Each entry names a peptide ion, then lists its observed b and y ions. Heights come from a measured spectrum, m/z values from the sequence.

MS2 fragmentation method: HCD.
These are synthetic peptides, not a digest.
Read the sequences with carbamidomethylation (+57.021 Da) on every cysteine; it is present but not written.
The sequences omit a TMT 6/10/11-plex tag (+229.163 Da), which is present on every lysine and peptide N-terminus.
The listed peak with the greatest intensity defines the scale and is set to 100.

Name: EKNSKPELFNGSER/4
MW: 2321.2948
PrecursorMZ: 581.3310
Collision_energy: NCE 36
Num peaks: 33
175.1190 100 y1
304.1616 5 y2
358.7390 10 b2 2+
359.2128 10 b1
391.1936 3 y3
415.7604 11 b3 2+
425.6060 43 b5 3+
448.2150 16 y4
459.2765 11 b4 2+
500.9712 87 b7 3+
524.7565 4 y9 2+
538.6658 42 b8 3+
562.2579 23 y5
587.6887 30 b9 3+
625.7029 34 b10 3+
637.9054 16 b5 2+
644.7101 37 b11 3+
655.3704 17 y13 3+
673.7208 27 b12 3+
703.3855 13 y10 2+
709.3264 30 y6
716.7350 78 b13 3+
746.9015 11 y11 2+
750.9531 13 b7 2+
803.9230 12 y12 2+
807.4951 9 b8 2+
822.4105 36 y7
881.0294 4 b9 2+
938.0508 3 b10 2+
951.4531 10 y8
966.5615 3 b11 2+
982.5519 4 y13 2+
1048.5059 71 y9

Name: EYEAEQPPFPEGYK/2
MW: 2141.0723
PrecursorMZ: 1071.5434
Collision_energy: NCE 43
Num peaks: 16
359.2128 87 b1
376.2757 41 y1
522.2761 44 b2
539.3391 13 y2
582.3185 2 y8 2+
596.3605 44 y3
651.3187 100 b3
722.3558 53 b4
725.4031 10 y4
822.4559 76 y5
851.3984 55 b5
969.5243 10 y6
979.4570 23 b6
1066.5770 13 y7
1076.5098 2 b7
1163.6299 15 y8

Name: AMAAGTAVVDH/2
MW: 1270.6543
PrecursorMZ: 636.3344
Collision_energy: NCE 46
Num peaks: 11
156.0768 100 y1
271.1037 32 y2
301.2073 38 b1
370.1721 4 y3
432.2478 42 b2
503.2849 48 b3
574.3220 32 b4
631.3435 38 b5
732.3912 41 b6
803.4283 20 b7
902.4967 3 b8

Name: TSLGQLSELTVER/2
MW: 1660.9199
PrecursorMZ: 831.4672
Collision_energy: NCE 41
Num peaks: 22
175.1190 100 y1
304.1616 12 y2
331.2179 46 b1
403.2299 11 y3
418.2499 58 b2
504.2776 16 y4
531.3340 35 b3
588.3555 32 b4
617.3617 40 y5
716.4140 79 b5
746.4043 9 y6
829.4981 35 b6
833.4363 19 y7
916.5301 19 b7
946.5204 17 y8
1045.5728 42 b8
1074.5790 5 y9
1131.6005 30 y10
1158.6567 10 b9
1244.6844 16 y11
1259.7045 6 b10
1331.7166 25 y12

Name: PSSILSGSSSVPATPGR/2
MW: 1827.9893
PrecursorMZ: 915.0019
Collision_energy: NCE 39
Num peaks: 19
175.1190 81 y1
329.1932 64 y3
414.2550 43 b2
430.2408 12 y4
501.2870 100 b3
598.3307 65 y6
614.3711 69 b4
697.3992 13 y7
727.4551 54 b5
784.4312 9 y8
814.4872 25 b6
1015.5167 24 y11
1045.5728 19 b9
1102.5487 36 y12
1132.6047 41 b10
1215.6328 34 y13
1231.6731 30 b11
1328.7260 19 b12
1502.7809 10 y16

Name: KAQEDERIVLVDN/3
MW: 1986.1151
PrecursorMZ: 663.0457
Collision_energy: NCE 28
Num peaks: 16
133.0608 28 y1
248.0877 34 y2
294.2177 10 b1 2+
329.7362 7 b2 2+
347.1561 7 y3
393.7655 10 b3 2+
458.2868 10 b4 2+
460.2402 3 y4
515.8003 100 b5 2+
580.3216 10 b6 2+
658.3721 83 b7 2+
764.4484 14 b9 2+
820.9904 24 b10 2+
870.5247 28 b11 2+
928.0381 17 b12 2+
957.5364 14 y8

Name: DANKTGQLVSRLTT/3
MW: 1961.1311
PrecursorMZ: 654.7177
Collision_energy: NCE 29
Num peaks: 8
345.1971 60 b1
444.2712 40 b4 2+
494.7950 40 b5 2+
523.3057 20 b6 2+
587.3350 100 b7 2+
643.8771 100 b8 2+
693.4113 60 b9 2+
809.4779 40 y13 2+

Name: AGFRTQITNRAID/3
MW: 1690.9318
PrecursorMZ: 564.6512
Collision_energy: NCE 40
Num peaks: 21
120.0811 36 immonium F
134.0448 14 y1
247.1288 21 y2
301.2073 21 b1
331.2028 50 b4 2+
358.2288 54 b2
381.7266 7 b5 2+
445.7559 54 b6 2+
474.2671 18 y4
502.2979 54 b7 2+
505.2972 71 b3
552.8218 50 b8 2+
588.3100 43 y5
609.8433 71 b9 2+
687.8938 21 b10 2+
689.3577 100 y6
696.3731 25 y12 2+
723.4124 11 b11 2+
802.4418 54 y7
930.5003 18 y8
1031.5480 29 y9

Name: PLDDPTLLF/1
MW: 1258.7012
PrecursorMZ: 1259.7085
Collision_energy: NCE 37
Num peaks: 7
440.3070 11 b2
555.3340 47 b3
670.3609 100 b4
767.4137 5 b5
868.4614 13 b6
981.5454 9 b7
1094.6295 4 b8

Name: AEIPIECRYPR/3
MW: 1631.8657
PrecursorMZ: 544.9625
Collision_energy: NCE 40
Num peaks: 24
175.1190 24 y1
272.1717 15 y2
296.1717 2 y4 2+
301.2073 14 b1
376.1870 41 y5 2+
430.2499 100 b2
435.2350 14 y3
440.7083 2 y6 2+
543.3340 96 b3
545.7767 22 y8 2+
591.3362 1 y4
599.8262 6 b8 2+
602.3188 16 y9 2+
640.3867 6 b4
666.8401 5 y10 2+
681.3579 1 b9 2+
729.8843 3 b10 2+
751.3668 3 y5
753.4708 8 b5
880.4094 2 y6
882.5134 6 b6
993.4935 1 y7
1042.5441 1 b7
1090.5463 9 y8

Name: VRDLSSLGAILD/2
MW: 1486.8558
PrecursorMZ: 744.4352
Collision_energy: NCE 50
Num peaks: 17
134.0448 5 y1
247.1288 34 y2
329.2386 59 b1
444.2610 90 b6 2+
485.3397 31 b2
500.8031 34 b7 2+
529.3138 100 b8 2+
564.8323 5 b9 2+
600.3667 36 b3
601.3555 7 y6
713.4507 5 b4
800.4828 16 b5
887.5148 33 b6
888.5037 7 y9
1000.5989 14 b7
1057.6204 60 b8
1128.6575 10 b9